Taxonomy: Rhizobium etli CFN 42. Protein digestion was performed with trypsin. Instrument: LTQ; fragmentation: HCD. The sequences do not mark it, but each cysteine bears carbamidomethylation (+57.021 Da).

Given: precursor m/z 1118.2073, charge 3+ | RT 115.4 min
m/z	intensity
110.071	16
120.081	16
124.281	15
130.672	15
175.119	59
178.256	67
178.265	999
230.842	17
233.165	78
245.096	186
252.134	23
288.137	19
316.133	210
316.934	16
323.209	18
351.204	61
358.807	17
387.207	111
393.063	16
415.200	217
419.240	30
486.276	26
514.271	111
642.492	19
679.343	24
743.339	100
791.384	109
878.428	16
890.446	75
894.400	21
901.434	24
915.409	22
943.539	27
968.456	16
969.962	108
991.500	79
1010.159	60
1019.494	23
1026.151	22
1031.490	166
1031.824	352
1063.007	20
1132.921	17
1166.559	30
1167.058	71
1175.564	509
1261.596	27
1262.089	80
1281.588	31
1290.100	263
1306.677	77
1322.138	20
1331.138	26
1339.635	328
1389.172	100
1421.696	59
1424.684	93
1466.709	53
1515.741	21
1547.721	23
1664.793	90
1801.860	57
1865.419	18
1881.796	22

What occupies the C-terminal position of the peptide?
Residue: arginine (R).

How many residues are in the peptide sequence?
A total of 32 residues.

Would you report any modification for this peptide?
Yes, record oxidation on M4.

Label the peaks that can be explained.
175.119: y1 | 791.384: y7 | 890.446: y8 | 991.500: y9 | 1306.677: y12 | 1421.696: y13 | 1664.793: y16 | 1801.860: y17 | 901.434: y17(2+) | 969.962: y18(2+) | 1019.494: y19(2+) | 1063.007: y20(2+) | 1175.564: y22(2+) | 1261.596: y24(2+) | 1290.100: y25(2+) | 1339.635: y26(2+) | 1389.172: y27(2+) | 1424.684: y28(2+) | 1031.490: y30(3+) | 1166.559: y22-18(2+) | 1167.058: y22-17(2+) | 1281.588: y25-17(2+) | 1331.138: y26-17(2+) | 233.165: a2 | 245.096: PM[+15.9949] internal | 316.133: PM[+15.9949]A internal | 415.200: PM[+15.9949]AV internal | 514.271: PM[+15.9949]AVV internal | 110.071: imm(H) | 120.081: imm(F) | 1031.824: y30(3+) M+1

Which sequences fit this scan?
1. IFPM[+15.9949]AVVGGDPQSVHHGGEDTTLTVGANCTIR, probability 99%